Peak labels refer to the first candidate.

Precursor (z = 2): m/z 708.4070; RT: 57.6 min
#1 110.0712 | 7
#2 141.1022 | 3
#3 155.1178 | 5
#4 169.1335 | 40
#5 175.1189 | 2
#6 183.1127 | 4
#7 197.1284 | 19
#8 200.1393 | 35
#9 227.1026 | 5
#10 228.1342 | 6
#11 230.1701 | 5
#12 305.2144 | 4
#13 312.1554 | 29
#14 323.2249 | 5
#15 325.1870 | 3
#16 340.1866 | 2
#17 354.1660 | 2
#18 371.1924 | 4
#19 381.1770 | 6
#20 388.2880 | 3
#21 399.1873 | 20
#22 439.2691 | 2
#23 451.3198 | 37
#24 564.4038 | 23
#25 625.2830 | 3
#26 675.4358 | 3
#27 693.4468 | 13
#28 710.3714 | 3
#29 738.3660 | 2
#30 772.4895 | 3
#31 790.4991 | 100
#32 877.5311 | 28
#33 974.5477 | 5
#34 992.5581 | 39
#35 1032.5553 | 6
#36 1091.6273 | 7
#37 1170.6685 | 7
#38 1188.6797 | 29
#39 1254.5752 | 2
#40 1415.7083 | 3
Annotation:
- y1 +K(tmtpro), 451.3198
- y2 +L, 564.4038
- y3 +E, 693.4468
- y4 +P, 790.4991
- y5 +S, 877.5311
- y5++, 439.2691
- y6 +D, 992.5581
- y7 +V, 1091.6273
- y8 +P, 1188.6797
- b2 +NI, 228.1342
- b3 +P, 325.1870
- y3-H2O, 675.4358
- y4-H2O, 772.4895
- y6-H2O, 974.5477
- y8-H2O, 1170.6685
- a2, 200.1393
- PV-CO internal, 169.1335
- PV internal, 197.1284
- PE internal, 227.1026
- PVD internal, 312.1554
- PEL internal, 340.1866
- PVDS internal, 399.1873
- PVDSPE internal, 625.2830
- intact tag, 305.2144
Candidates, best first:
- NIPVDSPELK(tmtpro) - 0.99
Modifications: a TMTpro tag on K10
Chemical formula: C57[13C]7H107N13[15N]2O20
Matched intensity: 88%
Backbone bonds with an ion: 8 of 9
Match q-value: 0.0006
Observed mass: 1414.799 Da

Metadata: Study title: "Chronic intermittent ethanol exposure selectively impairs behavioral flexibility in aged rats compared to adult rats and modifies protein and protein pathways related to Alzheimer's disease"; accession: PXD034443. Sampled organism(s): Rattus norvegicus. Conditions of this sample: material: hippocampus; time: young adult (8 weeks old at start); tmt mix: ethanol gavage and water gavage rats; fraction: 12. The peptides come from proteins digested with trypsin. What were the spectra measured on? Q Exactive HF.